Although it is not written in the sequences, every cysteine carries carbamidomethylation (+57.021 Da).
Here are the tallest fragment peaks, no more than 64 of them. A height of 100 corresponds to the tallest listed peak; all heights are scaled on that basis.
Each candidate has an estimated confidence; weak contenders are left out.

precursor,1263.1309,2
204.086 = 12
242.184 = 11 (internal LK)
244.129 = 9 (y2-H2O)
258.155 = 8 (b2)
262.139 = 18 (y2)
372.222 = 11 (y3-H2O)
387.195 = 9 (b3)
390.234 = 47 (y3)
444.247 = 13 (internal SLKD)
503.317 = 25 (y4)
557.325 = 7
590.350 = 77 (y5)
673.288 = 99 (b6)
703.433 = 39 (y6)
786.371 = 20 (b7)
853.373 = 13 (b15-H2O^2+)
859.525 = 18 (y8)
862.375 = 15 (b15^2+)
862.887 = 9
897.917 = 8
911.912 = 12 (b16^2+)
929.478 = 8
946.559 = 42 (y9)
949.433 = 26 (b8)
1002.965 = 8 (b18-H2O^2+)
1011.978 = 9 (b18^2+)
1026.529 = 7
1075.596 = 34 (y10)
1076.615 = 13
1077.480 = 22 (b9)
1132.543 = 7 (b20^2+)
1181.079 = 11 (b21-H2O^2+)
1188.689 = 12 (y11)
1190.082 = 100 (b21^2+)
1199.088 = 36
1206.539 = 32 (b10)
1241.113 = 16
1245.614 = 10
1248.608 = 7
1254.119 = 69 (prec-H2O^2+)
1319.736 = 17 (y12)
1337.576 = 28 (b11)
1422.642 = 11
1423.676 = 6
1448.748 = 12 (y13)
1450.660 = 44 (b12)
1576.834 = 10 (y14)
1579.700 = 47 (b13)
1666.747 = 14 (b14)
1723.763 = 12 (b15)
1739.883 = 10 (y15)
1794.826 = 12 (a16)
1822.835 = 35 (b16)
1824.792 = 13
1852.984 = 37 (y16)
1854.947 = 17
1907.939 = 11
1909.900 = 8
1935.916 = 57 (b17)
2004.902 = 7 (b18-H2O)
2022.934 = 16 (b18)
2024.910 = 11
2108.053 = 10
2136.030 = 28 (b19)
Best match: TREGNDLYQEMIESGVISLKDK (very strong, 99%)
Chemical formula: C107H177N29O39S; Calculated mass: 2524.2479 Da; Matched intensity: 85%; Bonds covered: 18 of 21; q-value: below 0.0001; Protein: ATP synthase subunit beta (A0A7M6UFJ1); Location: 231-252; Species: Nasonia vitripennis; Measured neutral mass: 2524.247 Da; Order not fixed by the main ion series: T1-R2, G4-D6

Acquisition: Source organism: Nasonia vitripennis. Cleaved with trypsin. The instrument in this experiment was Q Exactive HF.